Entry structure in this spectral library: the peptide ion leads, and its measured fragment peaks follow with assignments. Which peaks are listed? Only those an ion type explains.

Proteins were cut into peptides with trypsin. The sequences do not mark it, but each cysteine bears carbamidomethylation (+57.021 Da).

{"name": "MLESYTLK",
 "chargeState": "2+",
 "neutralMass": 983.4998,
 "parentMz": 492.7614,
 "mz": [136.078, 217.144, 245.135, 260.206, 334.144, 352.153, 361.257, 524.304, 593.318, 594.327, 611.322, 722.357, 740.369, 853.466],
 "rel": [97, 1000, 126, 188, 235, 121, 164, 92, 58, 63, 84, 92, 122, 122],
 "annotation": ["immonium Y", "a2+", "b2+", "y2+", "int(SYT-H2O)", "int(SYT)", "y3+", "y4+", "y5-H2O+", "y5-NH3+", "y5+", "y6-H2O+", "y6+", "y7+"]}
Conf.: high

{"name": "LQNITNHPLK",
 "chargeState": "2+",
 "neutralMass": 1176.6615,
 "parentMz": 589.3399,
 "mz": [86.099, 225.127, 242.155, 260.203, 353.167, 356.197, 357.263, 476.301, 692.358, 709.407, 822.466, 919.471, 936.533, 1047.550],
 "rel": [667, 667, 668, 807, 476, 556, 889, 444, 252, 335, 224, 222, 1000, 224],
 "annotation": ["immonium L/I", "b2-NH3+", "b2+", "y2+", "int(TNH)", "b3+", "y3+", "y4-H2O+", "y6-NH3+", "y6+", "y7+", "y8-NH3+", "y8+", "y9-NH3+"]}
Conf.: high